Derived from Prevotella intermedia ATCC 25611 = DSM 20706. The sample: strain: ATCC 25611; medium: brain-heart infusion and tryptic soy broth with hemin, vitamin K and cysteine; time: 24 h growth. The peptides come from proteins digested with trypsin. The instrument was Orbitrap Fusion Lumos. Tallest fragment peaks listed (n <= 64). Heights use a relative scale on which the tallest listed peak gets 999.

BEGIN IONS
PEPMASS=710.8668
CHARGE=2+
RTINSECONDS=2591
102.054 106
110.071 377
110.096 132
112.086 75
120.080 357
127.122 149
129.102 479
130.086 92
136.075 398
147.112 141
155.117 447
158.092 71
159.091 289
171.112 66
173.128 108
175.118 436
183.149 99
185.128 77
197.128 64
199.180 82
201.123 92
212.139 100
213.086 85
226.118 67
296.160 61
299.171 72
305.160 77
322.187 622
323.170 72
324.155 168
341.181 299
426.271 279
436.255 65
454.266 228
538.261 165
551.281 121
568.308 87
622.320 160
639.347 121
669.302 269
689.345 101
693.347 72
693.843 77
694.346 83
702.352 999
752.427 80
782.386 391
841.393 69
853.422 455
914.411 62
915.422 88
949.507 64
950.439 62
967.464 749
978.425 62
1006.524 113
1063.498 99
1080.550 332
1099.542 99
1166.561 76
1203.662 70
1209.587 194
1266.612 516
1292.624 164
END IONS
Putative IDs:
1. (+26)-KGEINALMSEFR [strong]
Mods: an acetaldehyde adduct on the N-terminus; Intensity explained: 69%; Backbone bonds with an ion: 10 of 11; Protein: Phenylalanine--tRNA ligase alpha subunit (pheS, A0A2A6EEQ6)
Marked peaks: immonium E 102.054; immonium R-NH3 112.086; immonium F 120.080; a1 127.122; b1 155.117; y1-NH3 158.092; y1 175.118; internal-AL 185.128; b2 212.139; internal-INA 299.171; y2-NH3 305.160; y2 322.187; b3-H2O 323.170; b3-NH3 324.155; b3 341.181; a4 426.271; b4-H2O 436.255; b4 454.266; y4 538.261; b5-NH3 551.281; b5 568.308; b6-NH3 622.320; b6 639.347; y5 669.302; precursor-NH3++ 702.352; b7 752.427; y6 782.386; y7 853.422; y8-NH3 950.439; y8 967.464; y9 1080.550; b10 1099.542; y10 1209.587; y11 1266.612